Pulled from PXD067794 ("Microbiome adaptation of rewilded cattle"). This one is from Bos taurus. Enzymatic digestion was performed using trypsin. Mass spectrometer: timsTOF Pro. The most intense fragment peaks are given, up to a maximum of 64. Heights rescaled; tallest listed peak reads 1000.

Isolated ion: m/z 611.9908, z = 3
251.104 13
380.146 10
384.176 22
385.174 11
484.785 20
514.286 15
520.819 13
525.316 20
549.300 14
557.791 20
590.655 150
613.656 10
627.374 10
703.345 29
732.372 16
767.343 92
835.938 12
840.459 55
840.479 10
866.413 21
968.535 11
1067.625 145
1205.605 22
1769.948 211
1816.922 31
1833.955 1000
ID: LNEREVVKVPM[+15.9949]M[+15.9949]QTK
How sure: tentative
Could also be: none close
Peaks accounted for: 767.34 (y6) | 384.18 (y6^2) | 866.41 (y7) | 840.46 (b7) | 484.79 (b8^2) | 1067.63 (b9) | 703.35 (y6-CH4SO) | 525.32 (b9-H2O^2) | 590.66 (parent-CH4SO^3) | 1833.96 (parent)